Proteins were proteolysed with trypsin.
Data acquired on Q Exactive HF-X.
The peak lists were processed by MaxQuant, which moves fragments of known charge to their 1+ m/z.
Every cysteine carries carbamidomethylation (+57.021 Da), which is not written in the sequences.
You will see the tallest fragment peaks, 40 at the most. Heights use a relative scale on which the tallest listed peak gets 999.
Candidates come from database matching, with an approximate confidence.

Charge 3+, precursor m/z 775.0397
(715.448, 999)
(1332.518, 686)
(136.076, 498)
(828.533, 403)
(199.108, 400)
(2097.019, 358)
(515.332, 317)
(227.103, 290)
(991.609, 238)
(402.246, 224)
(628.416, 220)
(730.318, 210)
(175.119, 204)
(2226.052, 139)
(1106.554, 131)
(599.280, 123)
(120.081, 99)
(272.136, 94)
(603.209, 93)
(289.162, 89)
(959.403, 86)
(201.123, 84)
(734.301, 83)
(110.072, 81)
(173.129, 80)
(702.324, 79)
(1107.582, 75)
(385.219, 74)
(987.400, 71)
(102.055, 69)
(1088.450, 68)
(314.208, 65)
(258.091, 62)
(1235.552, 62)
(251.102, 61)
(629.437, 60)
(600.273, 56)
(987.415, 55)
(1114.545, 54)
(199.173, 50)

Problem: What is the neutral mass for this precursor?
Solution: 2322.097 Da, found by subtracting 1.00728 from the m/z and multiplying the difference by 3.

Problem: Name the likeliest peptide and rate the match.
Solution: PESERMPCTEDYLSLILNR
Conf.: 99%

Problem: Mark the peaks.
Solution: immonium E (102.055), immonium Y (136.076), int LS-CO (173.129), y1 (175.119), a2 (199.108), int LS (201.123), b2 (227.103), int PC (258.091), y2-NH3 (272.136), y2 (289.162), int LSL (314.208), y3-NH3 (385.219), y3 (402.246), y4 (515.332), b5 (599.280), int PCTED (603.209), y5 (628.416), a6 (702.324), y6 (715.448), b6 (730.318), y7 (828.533), a8 (959.403), b8 (987.400), b9 (1088.450), b11 (1332.518), y17 (2097.019), y18 (2226.052)

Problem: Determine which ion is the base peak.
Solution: mz=715.448; ion=y6; description=the last 6 residues (SLILNR), charge 1+

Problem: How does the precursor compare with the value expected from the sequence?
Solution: Against the calculated m/z of 775.0401, the error is -0.5 ppm.